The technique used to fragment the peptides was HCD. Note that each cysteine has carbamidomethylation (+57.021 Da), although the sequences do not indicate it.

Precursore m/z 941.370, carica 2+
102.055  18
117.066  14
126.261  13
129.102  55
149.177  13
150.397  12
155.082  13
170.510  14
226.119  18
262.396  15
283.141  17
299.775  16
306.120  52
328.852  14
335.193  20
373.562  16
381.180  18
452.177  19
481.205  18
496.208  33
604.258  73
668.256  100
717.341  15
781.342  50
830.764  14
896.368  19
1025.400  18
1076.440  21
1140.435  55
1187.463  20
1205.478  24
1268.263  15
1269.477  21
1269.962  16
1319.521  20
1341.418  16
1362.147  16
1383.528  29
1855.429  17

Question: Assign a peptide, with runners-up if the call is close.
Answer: SGEGPANEDEDIGDDSM[+15.9949]K
How sure: 99%

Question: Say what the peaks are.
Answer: 102.06 imm. E, 117.07 a2, 129.10 y1-H2O, 226.12 int(GPA), 283.14 int(PAN), 381.18 y3, 481.21 b6-H2O, 496.21 y4, 604.26 y6-CH4SO, 668.26 y6, 717.34 y7-CH4SO, 781.34 y7, 896.37 y8, 1025.40 y9, 1076.44 y10-CH4SO, 1140.44 y10, 1205.48 y11-CH4SO, 1269.48 y11, 1319.52 y12-CH4SO, 1383.53 y12

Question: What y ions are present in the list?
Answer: y3, y4, y6, y7, y8, y9, y10, y11 and y12.